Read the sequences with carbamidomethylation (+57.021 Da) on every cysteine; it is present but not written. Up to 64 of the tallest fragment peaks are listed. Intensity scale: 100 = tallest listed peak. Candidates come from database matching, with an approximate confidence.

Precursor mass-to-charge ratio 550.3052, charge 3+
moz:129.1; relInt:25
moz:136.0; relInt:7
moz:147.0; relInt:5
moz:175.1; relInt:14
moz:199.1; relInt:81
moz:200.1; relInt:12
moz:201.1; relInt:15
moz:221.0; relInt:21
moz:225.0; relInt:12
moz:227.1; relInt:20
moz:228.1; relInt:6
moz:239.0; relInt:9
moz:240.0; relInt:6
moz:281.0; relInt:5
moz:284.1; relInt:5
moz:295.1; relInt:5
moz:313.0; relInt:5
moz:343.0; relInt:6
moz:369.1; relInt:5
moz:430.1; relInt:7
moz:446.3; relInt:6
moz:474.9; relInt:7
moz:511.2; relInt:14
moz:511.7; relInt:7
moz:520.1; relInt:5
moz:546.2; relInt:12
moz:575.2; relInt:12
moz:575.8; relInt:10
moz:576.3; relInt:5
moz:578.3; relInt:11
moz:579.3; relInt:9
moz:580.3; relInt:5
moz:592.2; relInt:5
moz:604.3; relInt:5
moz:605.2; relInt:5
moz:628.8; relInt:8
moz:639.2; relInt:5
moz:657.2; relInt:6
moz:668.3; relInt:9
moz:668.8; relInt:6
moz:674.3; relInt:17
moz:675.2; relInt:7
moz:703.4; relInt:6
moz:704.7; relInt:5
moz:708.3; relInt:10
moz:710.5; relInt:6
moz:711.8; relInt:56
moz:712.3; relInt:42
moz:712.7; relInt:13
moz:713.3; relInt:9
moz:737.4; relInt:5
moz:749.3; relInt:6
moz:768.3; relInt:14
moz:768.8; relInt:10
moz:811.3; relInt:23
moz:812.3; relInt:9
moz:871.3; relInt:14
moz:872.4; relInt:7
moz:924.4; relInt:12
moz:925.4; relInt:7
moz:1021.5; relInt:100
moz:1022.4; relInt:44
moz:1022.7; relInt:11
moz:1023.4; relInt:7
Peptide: LLSGEKPLHQELER [99%]
Modifications: none | Formula: C72H121N21O23 | Calculated monoisotopic mass: 1647.8944 Da | Error: -0.4 ppm | Bonds covered: 10 of 13 | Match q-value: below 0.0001 | Source protein: 8-amino-7-oxononanoate synthase (Tery_1973, Q113V0) | Position in protein: 229-242 | Taxon: Trichodesmium erythraeum | Neutral mass: 1647.894 Da
Marked peaks:
- 1021.5: y8
- 199.1: a2
- 711.8: y12++
- 1022.4: y8 isotope
- 811.3: y6
- 227.1: b2
- 674.3: y5
- 175.1: y1
- 768.3: y13++
- 511.2: y8++
- 924.4: y7
- 575.2: y9++
- 546.2: y4
- 708.3: b7-NH3
- 812.3: y6 isotope
- 668.3: y11++
- 675.2: y5 isotope
- 925.4: y7 isotope
- 657.2: y5-NH3

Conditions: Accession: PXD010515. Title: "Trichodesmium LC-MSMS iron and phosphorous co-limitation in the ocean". In terms of species, the sample is from Trichodesmium erythraeum IMS101. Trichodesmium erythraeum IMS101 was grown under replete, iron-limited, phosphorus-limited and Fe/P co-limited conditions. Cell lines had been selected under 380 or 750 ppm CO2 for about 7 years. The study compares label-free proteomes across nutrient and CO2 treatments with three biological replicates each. Sample conditions: strain: IMS101. The protease here was trypsin. Spectra were acquired on Orbitrap Fusion. The fragment scans are low resolution (about ±0.5 m/z).